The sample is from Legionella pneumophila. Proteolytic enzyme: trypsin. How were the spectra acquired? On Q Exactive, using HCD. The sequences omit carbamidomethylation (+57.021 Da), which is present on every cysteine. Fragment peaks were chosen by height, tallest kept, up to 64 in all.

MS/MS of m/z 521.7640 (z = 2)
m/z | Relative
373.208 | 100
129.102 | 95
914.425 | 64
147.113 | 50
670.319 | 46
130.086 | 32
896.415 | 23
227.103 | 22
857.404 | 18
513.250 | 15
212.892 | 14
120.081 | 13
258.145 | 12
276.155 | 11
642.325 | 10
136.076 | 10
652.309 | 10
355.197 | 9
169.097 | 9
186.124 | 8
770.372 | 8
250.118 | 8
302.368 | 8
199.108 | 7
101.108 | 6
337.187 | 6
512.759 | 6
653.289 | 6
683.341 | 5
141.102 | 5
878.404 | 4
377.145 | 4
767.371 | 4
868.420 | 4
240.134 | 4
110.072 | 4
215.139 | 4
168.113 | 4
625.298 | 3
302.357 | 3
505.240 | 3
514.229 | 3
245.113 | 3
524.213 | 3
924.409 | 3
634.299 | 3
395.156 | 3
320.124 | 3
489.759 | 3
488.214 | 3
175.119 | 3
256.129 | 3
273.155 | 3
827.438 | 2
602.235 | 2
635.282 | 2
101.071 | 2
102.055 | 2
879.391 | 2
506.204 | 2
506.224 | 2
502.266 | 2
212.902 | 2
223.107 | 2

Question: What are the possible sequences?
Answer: KGSSYFPEK (99%)

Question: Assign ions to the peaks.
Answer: a1+ at 101.11 | Imm-E at 102.06 | Imm-F at 120.08 | y1-H2O+ at 129.10 | y1-NH3+ at 130.09 | Imm-Y at 136.08 | y1+ at 147.11 | b2-H2O+ at 168.11 | b2-NH3+ at 169.10 | b2+ at 186.12 | int(PE-CO) at 199.11 | int(PE) at 227.10 | b3-NH3+ at 256.13 | y2-H2O+ at 258.15 | b3+ at 273.16 | y2+ at 276.16 | y3-H2O+ at 355.20 | y3+ at 373.21 | int(GSSY) at 395.16 | y4-H2O+ at 502.27 | b5-H2O+ at 505.24 | b5-NH3+ at 506.22 | precursor-H2O++ at 512.76 | precursor-NH3++ at 513.25 | a6+ at 642.33 | b6-H2O+ at 652.31 | b6-NH3+ at 653.29 | b6+ at 670.32 | y5+ at 683.34 | b7+ at 767.37 | y6+ at 770.37 | y7+ at 857.40 | a8+ at 868.42 | b8-H2O+ at 878.40 | b8-NH3+ at 879.39 | b8+ at 896.42 | y8+ at 914.43

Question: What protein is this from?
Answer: L,D-transpeptidase (C3928_05260, A0A133X7G3), residues 44 to 52.

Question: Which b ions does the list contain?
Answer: b2, b3, b6, b7 and b8.

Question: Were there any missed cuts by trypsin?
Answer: The enzyme failed to cut after K1, giving a count of 1.

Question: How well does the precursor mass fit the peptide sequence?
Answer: Calculated m/z: 521.7638; error: +0.3 ppm.